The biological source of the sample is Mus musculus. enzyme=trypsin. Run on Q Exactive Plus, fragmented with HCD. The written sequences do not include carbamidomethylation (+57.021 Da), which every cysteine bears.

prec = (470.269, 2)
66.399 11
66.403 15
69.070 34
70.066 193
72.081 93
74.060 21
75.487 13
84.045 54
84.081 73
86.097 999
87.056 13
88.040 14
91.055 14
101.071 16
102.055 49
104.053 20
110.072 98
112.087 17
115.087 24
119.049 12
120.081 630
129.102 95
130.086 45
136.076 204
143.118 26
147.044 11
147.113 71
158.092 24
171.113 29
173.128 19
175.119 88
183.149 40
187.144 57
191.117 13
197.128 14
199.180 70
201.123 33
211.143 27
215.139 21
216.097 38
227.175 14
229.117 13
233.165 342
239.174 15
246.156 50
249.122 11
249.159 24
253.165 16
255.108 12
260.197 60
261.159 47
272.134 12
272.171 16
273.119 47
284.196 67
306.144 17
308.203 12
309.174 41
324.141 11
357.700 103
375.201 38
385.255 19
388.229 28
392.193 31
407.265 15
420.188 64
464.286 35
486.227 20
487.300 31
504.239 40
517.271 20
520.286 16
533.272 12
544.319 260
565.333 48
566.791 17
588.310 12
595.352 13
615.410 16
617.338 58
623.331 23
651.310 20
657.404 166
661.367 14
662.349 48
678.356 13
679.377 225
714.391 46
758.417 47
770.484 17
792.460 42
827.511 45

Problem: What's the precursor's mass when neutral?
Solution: Evaluating 2 × (m/z − 1.00728) gives 938.523 Da.

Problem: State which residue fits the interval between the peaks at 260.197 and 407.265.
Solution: That is a gap of 147.068, so it matches phenylalanine (F) (residue mass 147.068).

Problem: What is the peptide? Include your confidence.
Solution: LFNGTFLK
How sure: 95%

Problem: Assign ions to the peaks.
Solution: 86.097 Imm-L/I, 120.081 Imm-F, 233.165 a2, 679.377 y6, 129.102 y1-H2O, 84.081 Imm-K-NH3, 147.113 y1, 420.188 internal FNGT, 260.197 y2, 565.333 y5, 662.349 y6-NH3, 273.119 internal NGT, 261.159 b2, 130.086 y1-NH3, 375.201 b3, 74.060 Imm-T, 306.144 internal GTF, 407.265 y3, 661.367 y6-H2O, 87.056 Imm-N, 255.108 internal NGT-H2O, 533.272 b5, 249.122 internal TF
Probable second peptide in the scan: LGIIGVVNR/2 at m/z 470.80, with 171.113 b2, 175.119 y1, 284.196 b3, 388.229 y3, 487.300 y4, 544.319 y5, 657.404 y6, 770.484 y7, 827.511 y8